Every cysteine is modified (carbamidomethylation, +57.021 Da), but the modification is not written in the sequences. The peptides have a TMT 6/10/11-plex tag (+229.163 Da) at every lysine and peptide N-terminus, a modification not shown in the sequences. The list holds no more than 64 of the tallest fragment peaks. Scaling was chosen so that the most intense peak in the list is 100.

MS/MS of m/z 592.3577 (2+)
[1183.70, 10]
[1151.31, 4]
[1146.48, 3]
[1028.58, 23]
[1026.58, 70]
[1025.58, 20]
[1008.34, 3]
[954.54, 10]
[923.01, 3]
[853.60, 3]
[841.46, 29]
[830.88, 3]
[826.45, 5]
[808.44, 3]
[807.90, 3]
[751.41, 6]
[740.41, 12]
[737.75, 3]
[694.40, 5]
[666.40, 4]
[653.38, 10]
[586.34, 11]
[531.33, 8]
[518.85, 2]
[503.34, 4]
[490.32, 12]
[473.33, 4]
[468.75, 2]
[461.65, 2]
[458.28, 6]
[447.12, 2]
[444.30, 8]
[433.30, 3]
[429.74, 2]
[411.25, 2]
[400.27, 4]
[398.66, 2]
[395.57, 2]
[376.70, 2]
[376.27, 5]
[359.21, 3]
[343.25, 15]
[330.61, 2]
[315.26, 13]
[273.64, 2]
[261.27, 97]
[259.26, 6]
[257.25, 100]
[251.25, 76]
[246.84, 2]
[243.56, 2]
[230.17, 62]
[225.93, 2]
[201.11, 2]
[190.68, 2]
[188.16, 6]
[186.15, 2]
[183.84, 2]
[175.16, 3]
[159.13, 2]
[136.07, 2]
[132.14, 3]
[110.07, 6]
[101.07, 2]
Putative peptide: LTSYGGK (confidence 99%)
Chemical formula: C48[13C]8H92N10[15N]2O15; Mass error: -0.5 ppm; Intensity explained: 29%; Source protein: Heparan sulfate proteoglycan 2 (Perlecan) (MGAL_10B082162, A0A8B6H9R0); Protein positions: 1254-1260; Measured neutral mass: 1182.701 Da; Residues whose order the peaks leave open: none
Ions assigned: immonium Y (136.07), cleaved tag (230.17), a1 (315.26), b1 (343.25), y1 (376.27), y2 (433.30), b2 (444.30), y3 (490.32), a3 (503.34), b3 (531.33), y4 (653.38), a4 (666.40), b4 (694.40), y5 (740.41), b5 (751.41), b6 (808.44), y6 (841.46), precursor (1183.70)

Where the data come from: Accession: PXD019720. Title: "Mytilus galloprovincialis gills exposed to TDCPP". Sample source (organism): Mytilus galloprovincialis. The sample: run type: fraction series; material: gills; mixed conditions: control, solvent control (acetone) and TDCPP 10 µg/L at 7 and 28 days; extract: high pH reversed-phase peptide fraction; fraction: fraction 6. Proteolysis: trypsin. Recorded on LTQ Orbitrap Elite.